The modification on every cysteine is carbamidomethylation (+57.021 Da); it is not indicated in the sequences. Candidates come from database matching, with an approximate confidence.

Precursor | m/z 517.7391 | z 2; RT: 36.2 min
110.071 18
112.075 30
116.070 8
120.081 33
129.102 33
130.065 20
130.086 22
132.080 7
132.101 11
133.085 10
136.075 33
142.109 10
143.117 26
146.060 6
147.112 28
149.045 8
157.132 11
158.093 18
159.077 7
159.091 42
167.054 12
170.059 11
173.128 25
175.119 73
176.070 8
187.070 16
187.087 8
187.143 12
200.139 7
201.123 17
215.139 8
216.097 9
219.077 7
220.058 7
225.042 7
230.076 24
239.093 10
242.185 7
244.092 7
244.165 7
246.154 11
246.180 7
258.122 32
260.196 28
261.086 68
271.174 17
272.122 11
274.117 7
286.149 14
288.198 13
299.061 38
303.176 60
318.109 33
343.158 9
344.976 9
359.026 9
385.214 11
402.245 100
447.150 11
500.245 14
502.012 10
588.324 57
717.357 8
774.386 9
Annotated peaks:
imm Y	136.075
y1-NH3	158.093
internal-GE-CO	159.077
imm W	159.091
y1	175.119
internal-GE	187.070
y2	246.154
b2	261.086
y3-NH3	286.149
y3	303.176
b3	318.109
y4-NH3	385.214
y4	402.245
b4	447.150
y5	588.324
y6	717.357
y7	774.386
Top hit: YN[-17.0265]GEWVGAR
ID confidence: 75%
Precursor neutral mass: 1033.464 Da

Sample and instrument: Peptides were generated by digestion with trypsin. Mass spectrometer Q Exactive, fragmentation HCD.